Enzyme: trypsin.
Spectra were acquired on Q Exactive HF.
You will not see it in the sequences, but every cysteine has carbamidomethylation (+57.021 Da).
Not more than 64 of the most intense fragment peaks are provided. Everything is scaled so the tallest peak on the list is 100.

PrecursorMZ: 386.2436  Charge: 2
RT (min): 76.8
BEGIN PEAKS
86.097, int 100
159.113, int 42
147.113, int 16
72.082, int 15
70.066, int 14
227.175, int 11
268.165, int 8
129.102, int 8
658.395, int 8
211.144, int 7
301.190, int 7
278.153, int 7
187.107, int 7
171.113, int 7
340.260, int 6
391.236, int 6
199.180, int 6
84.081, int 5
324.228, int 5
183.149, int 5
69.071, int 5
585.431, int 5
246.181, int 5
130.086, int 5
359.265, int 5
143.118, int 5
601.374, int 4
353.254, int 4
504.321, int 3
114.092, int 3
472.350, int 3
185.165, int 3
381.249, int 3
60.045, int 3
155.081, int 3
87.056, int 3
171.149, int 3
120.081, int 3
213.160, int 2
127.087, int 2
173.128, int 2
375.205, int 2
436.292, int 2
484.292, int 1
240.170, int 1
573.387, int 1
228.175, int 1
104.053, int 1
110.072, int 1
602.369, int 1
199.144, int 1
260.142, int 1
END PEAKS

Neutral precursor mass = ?
Multiplying (m/z − 1.00728) by 2 gives a neutral mass of 770.473 Da.

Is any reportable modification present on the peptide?
Negative.

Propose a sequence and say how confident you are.
IGPLLMK (near certain, 99%)

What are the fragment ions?
| m/z | ion |
|---|---|
| 147.113 | y1 |
| 278.153 | y2 |
| 391.236 | y3 |
| 504.321 | y4 |
| 601.374 | y5 |
| 301.190 | y5++ |
| 658.395 | y6 |
| 171.113 | b2 |
| 268.165 | b3 |
| 381.249 | b4 |
| 129.102 | y1-H2O |
| 130.086 | y1-NH3 |
| 260.142 | y2-H2O |
| 143.118 | a2 |
| 240.170 | a3 |
| 353.254 | a4 |
| 127.087 | GP-CO internal |
| 155.081 | GP internal |
| 183.149 | PL-CO internal |
| 199.180 | LL-CO internal |
| 211.144 | PL internal |
| 227.175 | LL internal |
| 324.228 | PLL internal |
| 70.066 | immonium P |
| 84.081 | immonium K-NH3 |
| 86.097 | immonium L/I |
| 104.053 | immonium M |

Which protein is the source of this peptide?
PDZ domain-containing protein (C6TJX3), residues 166 to 172 (not unique: other genes encoding it, 2).